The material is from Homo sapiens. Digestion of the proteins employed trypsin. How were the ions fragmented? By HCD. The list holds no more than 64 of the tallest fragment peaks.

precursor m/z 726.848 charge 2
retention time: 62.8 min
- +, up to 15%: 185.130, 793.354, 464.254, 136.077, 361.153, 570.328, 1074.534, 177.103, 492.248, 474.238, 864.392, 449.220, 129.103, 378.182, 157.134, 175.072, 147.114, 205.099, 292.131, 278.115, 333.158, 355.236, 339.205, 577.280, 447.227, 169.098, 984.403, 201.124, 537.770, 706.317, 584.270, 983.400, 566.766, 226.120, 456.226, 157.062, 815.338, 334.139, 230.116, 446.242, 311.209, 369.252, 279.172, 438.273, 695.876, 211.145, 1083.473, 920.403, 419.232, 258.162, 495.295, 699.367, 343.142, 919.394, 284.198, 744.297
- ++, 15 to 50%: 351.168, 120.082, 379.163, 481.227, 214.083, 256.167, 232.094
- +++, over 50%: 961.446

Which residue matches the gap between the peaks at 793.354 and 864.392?
The separation is 71.038, consistent with alanine (A) at residue mass 71.037.

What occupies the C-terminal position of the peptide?
That is lysine (K).

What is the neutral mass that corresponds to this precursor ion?
By the relation M = (m/z − 1.00728) × 2, M is 1451.681 Da.

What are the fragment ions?
147.114 (y1), 378.182 (y3), 449.220 (y4), 577.280 (y5), 706.317 (y6), 793.354 (y7), 864.392 (y8), 961.446 (y9), 481.227 (y9 2+), 1074.534 (y10), 537.770 (y10 2+), 175.072 (b2), 232.094 (b3), 379.163 (b4), 492.248 (b5), 129.103 (y1-H2O), 201.124 (y2-NH3), 157.062 (b2-H2O), 214.083 (b3-H2O), 361.153 (b4-H2O), 474.238 (b5-H2O), 351.168 (a4), 464.254 (a5), 169.098 (internal PA), 177.103 (internal GF-CO), 205.099 (internal GF), 211.145 (internal LP), 292.131 (internal SGF), 584.270 (internal PASQ[Deamidated]QA), 120.082 (immonium F)

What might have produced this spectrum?
SSGFLPASQ[Deamidated]QAC[Carbamidomethyl]AK
Probability: 95%

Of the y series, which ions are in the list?
y1, y3, y4, y5, y6, y7, y8, y9 and y10.

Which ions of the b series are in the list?
b2, b3, b4 and b5.

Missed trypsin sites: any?
No, none.

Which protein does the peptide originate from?
Transmembrane protein 214 (TMEM214, Q6NUQ4), residues 518 to 531.